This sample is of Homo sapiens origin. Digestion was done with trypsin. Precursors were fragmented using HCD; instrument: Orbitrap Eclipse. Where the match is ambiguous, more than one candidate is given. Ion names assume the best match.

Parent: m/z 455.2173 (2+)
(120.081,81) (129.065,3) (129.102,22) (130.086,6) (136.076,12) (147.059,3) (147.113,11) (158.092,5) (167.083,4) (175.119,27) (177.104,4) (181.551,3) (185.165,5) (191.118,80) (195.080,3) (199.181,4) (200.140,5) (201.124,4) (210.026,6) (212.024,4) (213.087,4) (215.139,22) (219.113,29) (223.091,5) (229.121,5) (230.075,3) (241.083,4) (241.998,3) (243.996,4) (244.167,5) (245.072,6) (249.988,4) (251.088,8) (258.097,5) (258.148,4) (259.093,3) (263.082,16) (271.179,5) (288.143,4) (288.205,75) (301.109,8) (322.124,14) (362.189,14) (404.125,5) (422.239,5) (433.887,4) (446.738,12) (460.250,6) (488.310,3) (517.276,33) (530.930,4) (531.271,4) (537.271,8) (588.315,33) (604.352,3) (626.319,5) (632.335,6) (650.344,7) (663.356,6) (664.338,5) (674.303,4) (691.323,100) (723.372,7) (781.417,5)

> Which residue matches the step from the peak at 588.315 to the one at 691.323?
gap=103.008; residue=cysteine (C); residue mass=103.009

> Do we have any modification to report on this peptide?
No, none.

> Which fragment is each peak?
175.119 = y(1); 288.205 = y(2); 460.250 = y(4); 517.276 = y(5); 588.315 = y(6); 691.323 = y(7); 219.113 = b(2); 322.124 = b(3); 158.092 = y(1)-NH3; 271.179 = y(2)-NH3; 674.303 = y(7)-NH3; 191.118 = a(2); 129.065 = int. AG; 201.124 = int. DI-CO; 223.091 = int. FC-CO; 229.121 = int. DI; 251.088 = int. FC; 120.081 = immonium F

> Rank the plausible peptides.
AFCAGGDIR (prob. 99%)